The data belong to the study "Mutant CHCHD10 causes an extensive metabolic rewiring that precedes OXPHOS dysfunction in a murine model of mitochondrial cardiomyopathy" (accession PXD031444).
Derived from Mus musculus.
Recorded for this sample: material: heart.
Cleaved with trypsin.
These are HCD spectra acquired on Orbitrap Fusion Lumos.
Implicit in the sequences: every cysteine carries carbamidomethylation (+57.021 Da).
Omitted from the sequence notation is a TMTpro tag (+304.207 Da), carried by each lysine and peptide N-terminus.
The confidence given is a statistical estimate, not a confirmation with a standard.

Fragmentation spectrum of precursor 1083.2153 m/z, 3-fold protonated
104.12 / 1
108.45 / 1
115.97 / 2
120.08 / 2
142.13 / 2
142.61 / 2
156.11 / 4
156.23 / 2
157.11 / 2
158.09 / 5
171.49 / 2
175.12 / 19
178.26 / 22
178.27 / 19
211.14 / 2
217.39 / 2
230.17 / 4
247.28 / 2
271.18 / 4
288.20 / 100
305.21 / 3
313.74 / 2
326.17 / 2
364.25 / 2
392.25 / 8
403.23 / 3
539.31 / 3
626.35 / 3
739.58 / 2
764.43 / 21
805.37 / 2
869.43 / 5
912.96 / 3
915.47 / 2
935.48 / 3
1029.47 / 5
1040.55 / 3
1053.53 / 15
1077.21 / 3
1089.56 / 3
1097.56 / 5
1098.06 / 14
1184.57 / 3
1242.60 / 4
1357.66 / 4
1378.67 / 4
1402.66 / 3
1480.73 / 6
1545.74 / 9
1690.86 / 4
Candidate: none found
Observed mass: 3246.624 Da